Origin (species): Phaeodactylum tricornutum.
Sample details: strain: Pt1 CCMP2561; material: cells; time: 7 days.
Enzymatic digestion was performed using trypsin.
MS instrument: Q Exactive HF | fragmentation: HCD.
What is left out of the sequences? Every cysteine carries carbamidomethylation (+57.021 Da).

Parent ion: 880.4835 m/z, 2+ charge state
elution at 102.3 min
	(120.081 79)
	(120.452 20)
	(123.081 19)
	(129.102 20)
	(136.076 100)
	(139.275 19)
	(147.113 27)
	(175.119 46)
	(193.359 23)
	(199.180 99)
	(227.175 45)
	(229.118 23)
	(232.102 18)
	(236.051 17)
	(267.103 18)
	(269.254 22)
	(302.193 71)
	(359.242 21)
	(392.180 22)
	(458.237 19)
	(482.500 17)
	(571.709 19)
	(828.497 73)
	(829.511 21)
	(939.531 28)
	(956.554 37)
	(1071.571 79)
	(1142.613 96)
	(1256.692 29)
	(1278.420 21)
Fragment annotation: y1 +R at 175.119, y3 +AL at 359.242, y8 at 828.497, y9 +Q at 956.554, y10 +D at 1071.571, y11 +A at 1142.613, b2 +LI at 227.175, y9-NH3 at 939.531, a2 at 199.180, internal-DL at 229.118, internal-IYD at 392.180, immonium Y at 136.076
Ranking:
#1 LIYDLADQGGELLALR: 0.90
Mods: none
Mass error: +0.5 ppm
Intensity explained: 58%
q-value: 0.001
Source protein: Histidine--tRNA ligase, cytoplasmic (PTTT1_LOCUS33023, A0A8J9T006)
Residues whose order the peaks leave open: Y3-L5, G9-L13, A14-L15